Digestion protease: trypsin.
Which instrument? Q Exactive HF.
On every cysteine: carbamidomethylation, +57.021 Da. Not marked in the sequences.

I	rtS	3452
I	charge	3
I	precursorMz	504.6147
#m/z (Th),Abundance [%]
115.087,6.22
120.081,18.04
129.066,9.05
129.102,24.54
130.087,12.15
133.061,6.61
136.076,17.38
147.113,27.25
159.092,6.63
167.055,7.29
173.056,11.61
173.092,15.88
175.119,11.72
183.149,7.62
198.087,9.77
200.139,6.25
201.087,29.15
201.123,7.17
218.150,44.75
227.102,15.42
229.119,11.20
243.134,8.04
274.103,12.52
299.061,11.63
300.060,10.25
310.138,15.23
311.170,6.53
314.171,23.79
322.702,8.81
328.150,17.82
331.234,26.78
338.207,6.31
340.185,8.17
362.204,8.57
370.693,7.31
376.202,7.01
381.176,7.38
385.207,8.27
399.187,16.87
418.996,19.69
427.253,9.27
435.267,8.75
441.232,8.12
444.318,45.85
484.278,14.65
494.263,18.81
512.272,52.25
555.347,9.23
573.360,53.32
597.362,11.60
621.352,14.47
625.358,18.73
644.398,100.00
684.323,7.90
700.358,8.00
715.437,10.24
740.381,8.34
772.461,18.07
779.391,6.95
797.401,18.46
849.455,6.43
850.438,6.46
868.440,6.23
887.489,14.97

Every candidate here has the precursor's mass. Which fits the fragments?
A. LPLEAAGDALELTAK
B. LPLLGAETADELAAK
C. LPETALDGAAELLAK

LPETALDGAAELLAK, option C. b and y ions with a match: 2 for A, 2 for B and 17 for C.

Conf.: 0.98
What each peak is: [(129.066, "GA internal"), (129.102, "y1-H2O"), (130.087, "y1-NH3"), (147.113, "y1"), (173.056, "DG internal"), (173.092, "TA internal"), (183.149, "a2"), (200.139, "y2-H2O"), (201.087, "AE internal"), (201.123, "y2-NH3"), (218.150, "y2"), (227.102, "PE internal"), (229.119, "LD internal"), (243.134, "EL internal"), (310.138, "PET-H2O internal"), (314.171, "AEL internal"), (322.702, "y6^2"), (328.150, "PET internal"), (331.234, "y3"), (340.185, "b3"), (385.207, "AAEL internal"), (399.187, "PETA internal"), (427.253, "AELL internal"), (441.232, "b4"), (444.318, "y4"), (484.278, "a5"), (494.263, "b5-H2O"), (512.272, "b5"), (555.347, "y5-H2O"), (573.360, "y5"), (597.362, "a6"), (625.358, "b6"), (644.398, "y6"), (715.437, "y7"), (740.381, "b7"), (772.461, "y8"), (779.391, "b8-H2O"), (797.401, "b8"), (850.438, "b9-H2O"), (868.440, "b9"), (887.489, "y9")]